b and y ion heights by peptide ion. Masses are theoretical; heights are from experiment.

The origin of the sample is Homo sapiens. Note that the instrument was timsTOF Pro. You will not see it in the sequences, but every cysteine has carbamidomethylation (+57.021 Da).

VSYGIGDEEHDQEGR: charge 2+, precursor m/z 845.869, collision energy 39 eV
232.140 5.7 y2
361.183 50.9 y3
407.193 41.3 b4
489.242 26.5 y4
520.277 52.6 b5
577.298 32.2 b6
604.269 31.3 y5
692.325 33.5 b7
741.327 67.4 y6
821.368 4.8 b8
870.370 23.9 y7
950.410 27.0 b9
999.413 27.0 y8
1114.440 34.8 y9
1171.461 100.0 y10
1202.496 32.2 b11
1284.545 39.6 y11
1341.567 68.7 y12
1516.619 20.9 b14

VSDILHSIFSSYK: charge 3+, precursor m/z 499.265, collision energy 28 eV
302.135 58.5 b3
310.176 50.0 y2
397.208 50.6 y3
415.219 75.6 b4
484.240 75.0 y4
484.745 56.1 y8++
541.287 79.2 y9++
597.830 56.1 y10++
631.309 51.2 y5
655.343 68.3 y11++
698.859 100.0 y12++
744.393 29.9 y6
752.394 27.4 b7
831.425 28.1 y7
865.478 43.3 b8
968.484 44.5 y8
1081.568 5.5 y9

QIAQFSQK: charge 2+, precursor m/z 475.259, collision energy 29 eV
275.171 26.5 y2
313.187 20.4 b3
637.330 100.0 y5
675.346 20.9 b6
803.405 14.8 b7
821.452 14.2 y7

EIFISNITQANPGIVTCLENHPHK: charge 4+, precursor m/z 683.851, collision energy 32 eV
243.134 81.1 b2
381.224 35.1 y3
390.202 48.3 b3
517.745 100.0 y8++
518.283 32.8 y4
568.269 74.1 y9++
590.318 54.0 b5
617.803 68.4 y10++
632.326 52.9 y5
704.361 55.8 b6
751.383 91.9 y13++
761.369 39.6 y6
808.404 72.4 y14++
817.445 39.6 b7
843.923 84.5 y15++
874.453 5.2 y7
907.952 86.8 y16++
958.476 54.0 y17++
1034.484 28.1 y8
1234.600 12.1 y10

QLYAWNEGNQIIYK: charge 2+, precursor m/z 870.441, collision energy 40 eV
310.176 67.5 y2
405.213 91.5 b3
423.260 90.6 y3
476.250 53.0 b4
536.344 94.0 y4
662.330 66.7 b5
664.403 100.0 y5
835.467 16.2 y7
905.415 73.5 b7
964.510 59.8 y8
1078.553 39.3 y9
1264.632 36.7 y10
1335.669 37.6 y11

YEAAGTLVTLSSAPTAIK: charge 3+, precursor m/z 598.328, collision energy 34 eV
432.282 48.6 y4
492.209 52.0 b5
529.334 39.3 y5
593.257 41.6 b6
600.372 16.8 y6
687.404 29.5 y7
706.341 64.2 b7
774.436 100.0 y8
887.520 68.8 y9
1087.636 40.5 y11

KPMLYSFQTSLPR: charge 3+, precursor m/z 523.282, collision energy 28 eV
272.172 59.2 y2
357.195 56.4 b3
385.256 32.4 y3
472.288 100.0 y4
498.255 54.2 b8++
573.336 60.4 y5
633.343 52.0 b5
701.394 54.7 y6
720.371 46.9 y12++
720.375 26.8 b6
867.443 74.3 b7
935.495 44.7 y8

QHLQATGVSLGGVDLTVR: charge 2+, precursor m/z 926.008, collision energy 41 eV
266.125 49.4 b2
274.187 67.6 y2
375.235 36.8 y3
379.209 100.0 b3
488.319 61.0 y4
507.267 42.3 b4
578.305 65.9 b5
603.346 47.2 y5
679.352 51.1 b6
702.414 22.0 y6
736.374 50.5 b7
759.436 4.9 y7
816.457 51.1 y8
835.442 65.9 b8
922.474 59.9 b9
929.541 22.0 y9
1016.573 45.6 y10
1115.642 5.5 y11
1172.663 37.4 y12
1273.711 21.4 y13
1344.748 41.2 y14
1472.807 41.2 y15

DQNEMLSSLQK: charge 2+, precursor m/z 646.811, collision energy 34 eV
244.093 36.5 b2
475.287 41.4 y4
487.178 41.9 b4
562.320 50.7 y5
675.404 100.0 y6
806.444 60.6 y7
935.487 4.4 y8
1049.530 45.3 y9

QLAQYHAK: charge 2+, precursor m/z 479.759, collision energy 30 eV
355.209 92.8 y3
518.272 78.3 y4
646.331 81.9 y5
717.368 92.8 y6
812.405 90.4 b7
830.452 100.0 y7